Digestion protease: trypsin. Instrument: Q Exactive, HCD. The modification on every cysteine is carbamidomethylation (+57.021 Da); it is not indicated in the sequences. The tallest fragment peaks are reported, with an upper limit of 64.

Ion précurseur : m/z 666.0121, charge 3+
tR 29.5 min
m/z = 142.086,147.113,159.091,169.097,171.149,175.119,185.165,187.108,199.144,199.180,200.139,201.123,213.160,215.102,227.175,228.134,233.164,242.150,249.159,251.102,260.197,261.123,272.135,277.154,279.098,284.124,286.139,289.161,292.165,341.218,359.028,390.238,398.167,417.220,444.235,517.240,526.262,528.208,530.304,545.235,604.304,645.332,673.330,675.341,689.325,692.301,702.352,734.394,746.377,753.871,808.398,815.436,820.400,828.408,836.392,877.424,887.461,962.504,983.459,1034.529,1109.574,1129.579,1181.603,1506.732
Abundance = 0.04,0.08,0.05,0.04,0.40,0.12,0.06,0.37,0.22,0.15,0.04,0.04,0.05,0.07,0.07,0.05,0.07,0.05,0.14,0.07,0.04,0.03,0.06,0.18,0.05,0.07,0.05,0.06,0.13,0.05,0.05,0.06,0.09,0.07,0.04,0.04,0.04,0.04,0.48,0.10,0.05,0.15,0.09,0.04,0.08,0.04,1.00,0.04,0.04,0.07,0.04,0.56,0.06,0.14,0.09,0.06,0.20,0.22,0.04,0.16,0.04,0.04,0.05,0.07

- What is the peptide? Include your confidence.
  VVYKPGENFFIGDLQNR, 0.99

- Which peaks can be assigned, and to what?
  175.119: y1; 289.161: y2; 417.220: y3; 530.304: y4; 645.332: y5; 702.352: y6; 815.436: y7; 962.504: y8; 1109.574: y9; 1506.732: y13; 753.871: y13++; 199.144: b2; 887.461: b8; 444.235: b8++; 1034.529: b9; 1181.603: b10; 272.135: y2-NH3; 171.149: a2; 242.150: LQ internal; 284.124: PGE internal; 286.139: IGD internal; 292.165: YK internal; 398.167: PGEN internal; 545.235: PGENF internal; 692.301: PGENFF internal

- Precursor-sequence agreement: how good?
  Since the calculated m/z is 666.0144, the error works out to -3.5 ppm.

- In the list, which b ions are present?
  b2, b8, b9 and b10.

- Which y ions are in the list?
  y1, y2, y3, y4, y5, y6, y7, y8, y9 and y13.

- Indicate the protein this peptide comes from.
  CRISPR-associated protein, Csh2 family (Cthe_3202, A3DKB8, Acetivibrio thermocellus), residues 218 to 234.